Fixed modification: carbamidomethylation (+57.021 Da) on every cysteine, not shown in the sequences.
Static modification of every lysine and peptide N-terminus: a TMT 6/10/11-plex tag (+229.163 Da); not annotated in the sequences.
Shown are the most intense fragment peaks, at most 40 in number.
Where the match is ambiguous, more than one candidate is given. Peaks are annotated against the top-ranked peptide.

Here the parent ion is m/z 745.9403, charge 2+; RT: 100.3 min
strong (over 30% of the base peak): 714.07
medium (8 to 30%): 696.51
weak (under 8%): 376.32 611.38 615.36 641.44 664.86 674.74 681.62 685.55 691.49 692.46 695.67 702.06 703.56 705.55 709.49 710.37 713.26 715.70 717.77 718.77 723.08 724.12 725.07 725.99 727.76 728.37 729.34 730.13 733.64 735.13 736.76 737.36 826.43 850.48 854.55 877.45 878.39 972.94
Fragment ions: 376.32 is y1; 850.48 is y5; 641.44 is b4; 854.55 is b6
Peptide call: GQLINVM[Oxidation]NK
Conf.: 0.90
Close rivals: nothing close
PTMs: oxidation on M7; Mass error: -2.1 ppm; Intensity explained: 4%; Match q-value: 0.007; Precursor neutral mass: 1489.866 Da; Order not shown by the fragments: G1-I4, N5-V6, M7-N8

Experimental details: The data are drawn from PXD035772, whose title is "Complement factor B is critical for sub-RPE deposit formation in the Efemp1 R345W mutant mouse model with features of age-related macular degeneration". organism=Mus musculus. Digested with trypsin. The spectra come from Orbitrap Fusion Lumos, and fragmentation was by CID. The fragment scans are low resolution (about ±0.5 m/z).